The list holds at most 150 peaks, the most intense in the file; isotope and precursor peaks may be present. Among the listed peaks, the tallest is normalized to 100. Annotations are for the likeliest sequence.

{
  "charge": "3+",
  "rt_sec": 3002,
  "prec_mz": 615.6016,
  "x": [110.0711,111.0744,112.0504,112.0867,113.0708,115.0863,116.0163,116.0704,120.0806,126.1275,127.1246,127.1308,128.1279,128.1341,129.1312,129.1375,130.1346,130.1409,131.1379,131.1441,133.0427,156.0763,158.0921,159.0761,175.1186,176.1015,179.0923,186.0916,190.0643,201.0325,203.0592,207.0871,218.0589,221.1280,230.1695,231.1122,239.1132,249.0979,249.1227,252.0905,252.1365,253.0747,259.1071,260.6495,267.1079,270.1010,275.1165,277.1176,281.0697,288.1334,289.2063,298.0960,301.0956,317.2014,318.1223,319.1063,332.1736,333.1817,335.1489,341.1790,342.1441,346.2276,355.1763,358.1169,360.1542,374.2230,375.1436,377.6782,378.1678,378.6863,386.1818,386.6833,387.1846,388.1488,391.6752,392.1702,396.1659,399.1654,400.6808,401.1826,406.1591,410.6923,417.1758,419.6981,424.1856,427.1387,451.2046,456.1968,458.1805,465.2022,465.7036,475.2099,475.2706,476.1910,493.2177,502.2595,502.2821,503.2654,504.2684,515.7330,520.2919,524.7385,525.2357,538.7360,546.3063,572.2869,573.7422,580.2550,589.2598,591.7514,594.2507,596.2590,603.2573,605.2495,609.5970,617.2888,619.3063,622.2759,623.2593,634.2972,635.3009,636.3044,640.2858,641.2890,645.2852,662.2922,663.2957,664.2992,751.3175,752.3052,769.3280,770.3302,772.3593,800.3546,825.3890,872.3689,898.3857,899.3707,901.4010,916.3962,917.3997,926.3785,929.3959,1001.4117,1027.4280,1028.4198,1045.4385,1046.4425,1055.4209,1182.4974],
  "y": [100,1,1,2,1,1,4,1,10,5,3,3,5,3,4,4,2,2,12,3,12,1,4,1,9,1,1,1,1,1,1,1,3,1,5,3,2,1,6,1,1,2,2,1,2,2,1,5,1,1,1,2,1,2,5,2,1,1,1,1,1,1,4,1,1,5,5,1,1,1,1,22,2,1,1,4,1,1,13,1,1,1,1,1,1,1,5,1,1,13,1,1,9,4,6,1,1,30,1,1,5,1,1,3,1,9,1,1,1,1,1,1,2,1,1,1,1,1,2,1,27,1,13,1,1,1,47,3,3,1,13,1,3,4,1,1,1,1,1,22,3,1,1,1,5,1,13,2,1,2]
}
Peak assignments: 110.0711: H immonium | 111.0744: H immonium isotope | 112.0867: R-NH3 immonium | 120.0806: F immonium | 126.1275: reporter | 127.1246: reporter | 127.1308: reporter | 128.1279: reporter | 128.1341: reporter | 129.1312: reporter | 129.1375: reporter | 130.1346: reporter | 130.1409: reporter | 131.1379: reporter | 131.1441: reporter | 133.0427: C(cam) immonium | 158.0921: y1-NH3 | 159.0761: internal TG | 175.1186: y1 | 190.0643: internal GC(cam)-CO | 218.0589: internal GC(cam) | 221.1280: internal FT-CO | 230.1695: intact tag | 231.1122: internal FT-H2O | 239.1132: internal HE-CO | 249.0979: internal HE-H2O | 249.1227: internal FT | 259.1071: internal EF-H2O | 267.1079: internal HE | 270.1010: internal C(cam)H-CO | 277.1176: internal EF | 289.2063: a1 | 298.0960: internal C(cam)H | 301.0956: internal TGC(cam)-H2O | 317.2014: b1 | 318.1223: y2-NH3 | 319.1063: internal TGC(cam) | 335.1489: y2 | 346.2276: a2 | 360.1542: internal EFT-H2O | 374.2230: b2 | 375.1436: y3-NH3 | 378.1678: internal EFT | 388.1488: internal EFE-H2O | 391.6752: b5-H2O++ | 392.1702: y3 | 400.6808: b5++ | 401.1826: b5++ isotope | 406.1591: internal EFE | 424.1856: internal FEF | 427.1387: internal EC(cam)H | 456.1968: b6-H2O++ | 465.2022: b6++ | 465.7036: b6++ isotope | 475.2099: y4-H2O | 475.2706: a3 | 476.1910: y4-NH3 | 493.2177: y4 | 503.2654: b3 | 504.2684: b3 isotope | 525.2357: internal FEFT | 538.7360: b7++ | 591.7514: y9++ | 594.2507: b8-H2O++ | 603.2573: b8++ | 609.5970: p-H2O+++ | 622.2759: y5-H2O | 623.2593: y5-NH3 | 635.3009: a4 | 636.3044: a4 isotope | 640.2858: y5 | 641.2890: y5 isotope | 645.2852: b4-H2O | 663.2957: b4 | 664.2992: b4 isotope | 751.3175: y6-H2O | 752.3052: y6-NH3 | 769.3280: y6 | 770.3302: y6 isotope | 772.3593: a5 | 800.3546: b5 | 898.3857: y7-H2O | 899.3707: y7-NH3 | 901.4010: a6 | 916.3962: y7 | 917.3997: y7 isotope | 929.3959: b6 | 1027.4280: y8-H2O | 1045.4385: y8 | 1046.4425: y8 isotope | 1182.4974: y9
Ranking:
  (tmt)-SGEC(cam)HEFEFTGC(cam)R - almost certain, 99%
Modified residues: a TMT 6/10/11-plex tag on the N-terminus, carbamidomethylation on C4 and carbamidomethylation on C12 | Formula: C74[13C]4H114N21[15N]O26S2 | Calculated mass: 1843.7821 Da | Precursor error: +0.5 ppm | Bond coverage: 12 of 12

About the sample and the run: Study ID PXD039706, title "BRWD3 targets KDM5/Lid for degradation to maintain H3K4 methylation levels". Sample origin: Drosophila melanogaster. Recorded for this sample: material: embryos; time: 18-24 h after egg laying; extract: anti-HA immunoprecipitation; mixed conditions: BRWD3-HA IP and Oregon-R control IP, 3 replicates each. Proteins were proteolysed with trypsin. Precursors were fragmented using HCD; instrument: Orbitrap Fusion.